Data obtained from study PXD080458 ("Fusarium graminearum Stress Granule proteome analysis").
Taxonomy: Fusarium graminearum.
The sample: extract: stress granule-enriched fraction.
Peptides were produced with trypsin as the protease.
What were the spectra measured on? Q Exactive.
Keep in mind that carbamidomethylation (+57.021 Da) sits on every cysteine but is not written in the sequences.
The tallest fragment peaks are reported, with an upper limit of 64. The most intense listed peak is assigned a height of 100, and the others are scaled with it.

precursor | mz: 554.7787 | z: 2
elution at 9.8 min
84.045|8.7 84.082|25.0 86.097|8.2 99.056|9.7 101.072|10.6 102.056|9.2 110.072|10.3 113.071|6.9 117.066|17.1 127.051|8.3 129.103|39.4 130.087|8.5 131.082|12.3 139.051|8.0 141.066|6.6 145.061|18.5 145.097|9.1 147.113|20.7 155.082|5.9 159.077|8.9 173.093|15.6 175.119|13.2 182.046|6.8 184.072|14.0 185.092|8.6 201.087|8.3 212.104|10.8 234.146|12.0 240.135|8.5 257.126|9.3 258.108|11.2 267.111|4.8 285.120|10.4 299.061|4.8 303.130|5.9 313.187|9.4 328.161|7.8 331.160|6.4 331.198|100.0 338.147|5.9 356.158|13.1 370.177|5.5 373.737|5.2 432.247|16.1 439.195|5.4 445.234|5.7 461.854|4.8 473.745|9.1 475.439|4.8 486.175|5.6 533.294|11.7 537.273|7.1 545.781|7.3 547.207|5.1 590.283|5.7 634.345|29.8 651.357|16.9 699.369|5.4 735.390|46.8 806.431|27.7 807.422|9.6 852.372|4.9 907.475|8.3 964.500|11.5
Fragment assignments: y1 +K (147.113), y2 +S (234.146), y3 +P (331.198), y4 +T (432.247), y5 +T (533.294), y6 +T (634.345), y7 +T (735.390), y8 +A (806.431), y9 +T (907.475), y10 +G (964.500), b2 +GS (145.061), b4 +GT (303.130), y1-H2O (129.103), y1-NH3 (130.087), y3-H2O (313.187), y9-H2O++ (445.234), y10-H2O++ (473.745), b2-H2O (127.051), b3-H2O (184.072), b4-H2O (285.120), b5-H2O (356.158), a2 (117.066), internal-GT-CO (131.082), internal-GT-H2O (141.066), internal-TA-CO (145.097), internal-TA-H2O (155.082), internal-GT (159.077), internal-TA (173.093), internal-PS (185.092), internal-GTAT (331.160), Imm-K-NH3 (84.082)
Candidate sequences: {"GSGTATTTTPSK": "near certain, 99%"}
Modified residues: none | Elemental formula: C44H77N13O20 | Precursor mass error: +1.9 ppm | Matched intensity: 68% | Bond coverage: 10 of 11 | Organism: Gibberella zeae | Observed mass: 1107.543 Da | Residues whose order the peaks leave open: G1-S2